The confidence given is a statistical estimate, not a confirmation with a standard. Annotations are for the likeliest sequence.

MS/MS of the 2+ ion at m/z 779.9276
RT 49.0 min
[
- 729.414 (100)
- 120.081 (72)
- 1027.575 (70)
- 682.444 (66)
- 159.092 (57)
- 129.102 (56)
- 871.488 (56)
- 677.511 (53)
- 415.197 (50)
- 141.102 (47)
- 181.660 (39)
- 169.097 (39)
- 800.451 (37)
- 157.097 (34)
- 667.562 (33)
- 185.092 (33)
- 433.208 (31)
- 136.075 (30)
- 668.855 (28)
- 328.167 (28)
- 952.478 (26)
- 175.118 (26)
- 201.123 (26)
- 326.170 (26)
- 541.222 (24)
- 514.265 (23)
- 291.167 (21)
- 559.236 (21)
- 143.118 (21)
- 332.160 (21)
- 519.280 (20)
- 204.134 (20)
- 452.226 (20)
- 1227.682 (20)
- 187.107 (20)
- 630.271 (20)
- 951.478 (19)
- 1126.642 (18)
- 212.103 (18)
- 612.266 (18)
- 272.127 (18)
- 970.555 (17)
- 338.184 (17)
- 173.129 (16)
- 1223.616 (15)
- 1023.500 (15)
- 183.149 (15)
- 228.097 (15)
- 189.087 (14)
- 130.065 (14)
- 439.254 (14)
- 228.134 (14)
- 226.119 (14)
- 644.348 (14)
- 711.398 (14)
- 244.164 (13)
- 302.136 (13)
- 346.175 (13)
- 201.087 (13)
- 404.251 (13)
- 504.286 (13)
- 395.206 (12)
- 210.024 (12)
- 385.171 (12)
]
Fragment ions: none made
Potential peptides: unassigned
Measured neutral mass: 1557.841 Da

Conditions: The biological source of the sample is Mus musculus. Sample details: material: keratinocytes; genotype: Cre-inducible TurboID-MAP3K1 transgenic. Enzyme: trypsin. MS2 spectra: HCD, acquired on Orbitrap Eclipse.